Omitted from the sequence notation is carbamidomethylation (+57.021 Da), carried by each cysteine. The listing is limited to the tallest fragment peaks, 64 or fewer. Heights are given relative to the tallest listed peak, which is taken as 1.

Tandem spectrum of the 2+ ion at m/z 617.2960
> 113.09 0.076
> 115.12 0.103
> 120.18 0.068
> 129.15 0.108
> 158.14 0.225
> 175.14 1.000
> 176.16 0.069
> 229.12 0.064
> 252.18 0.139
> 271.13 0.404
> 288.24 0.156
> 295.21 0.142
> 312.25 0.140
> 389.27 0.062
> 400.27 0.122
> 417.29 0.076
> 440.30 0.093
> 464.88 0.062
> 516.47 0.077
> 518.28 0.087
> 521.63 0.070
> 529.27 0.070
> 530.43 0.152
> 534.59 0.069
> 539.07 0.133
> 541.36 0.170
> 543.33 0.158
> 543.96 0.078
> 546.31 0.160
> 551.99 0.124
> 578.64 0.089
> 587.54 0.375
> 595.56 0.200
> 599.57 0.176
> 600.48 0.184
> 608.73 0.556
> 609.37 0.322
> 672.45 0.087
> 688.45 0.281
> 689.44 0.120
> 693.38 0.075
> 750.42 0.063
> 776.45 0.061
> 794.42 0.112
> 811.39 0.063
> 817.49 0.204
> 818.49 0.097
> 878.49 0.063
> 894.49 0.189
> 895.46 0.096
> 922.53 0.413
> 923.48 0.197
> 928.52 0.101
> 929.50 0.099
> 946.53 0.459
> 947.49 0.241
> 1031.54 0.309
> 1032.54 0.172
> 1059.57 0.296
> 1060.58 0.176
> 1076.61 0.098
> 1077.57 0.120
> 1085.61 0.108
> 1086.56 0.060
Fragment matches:
175.14 → y1
608.73 → parent-H2O++
946.53 → y7
922.53 → b7
271.13 → b2-NH3 or y4++
1031.54 → a8
1059.57 → b8
688.45 → y5
947.49 → y7 13C
158.14 → y1-NH3
817.49 → y6
923.48 → b7 13C
894.49 → a7
1060.58 → b8 13C
541.36 → y4
546.31 → b4
288.24 → b2
530.43 → b8++
295.21 → y2-NH3
312.25 → y2
551.99 → y8++
400.27 → b3-NH3
689.44 → y5 13C
794.42 → b6
1085.61 → y8-NH3
928.52 → y7-H2O
818.49 → y6 13C
440.30 → y3
518.28 → a4
417.29 → b3
693.38 → b5
529.27 → b4-NH3
120.18 → F immonium
464.88 → y7-H2O++
389.27 → a3
776.45 → b6-H2O
1086.56 → y8-NH3 13C
Sequence: MREEFTQHR [confident]
Calculated monoisotopic mass: 1232.5720 Da
Precursor mass error: +4.4 ppm
Matched intensity: 69%
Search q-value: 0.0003
Protein: Uncharacterized protein (30M24.380, Q586P5)
Protein positions: 146-154
Protein's organism: Trypanosoma brucei
Order taken from the database: none

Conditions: Taxonomy: Trypanosoma brucei. Sample details: strain: procyclic form 29-13; material: mitochondrial extract; extract: streptavidin pulldown of biotinylated proteins; genotype: RESC6-TurboID, RESC14 RNAi. The enzyme used for digestion was trypsin. Precursors were fragmented using HCD; instrument: Orbitrap Fusion Lumos. Fragment masses are of low resolution, good to about 0.5 m/z.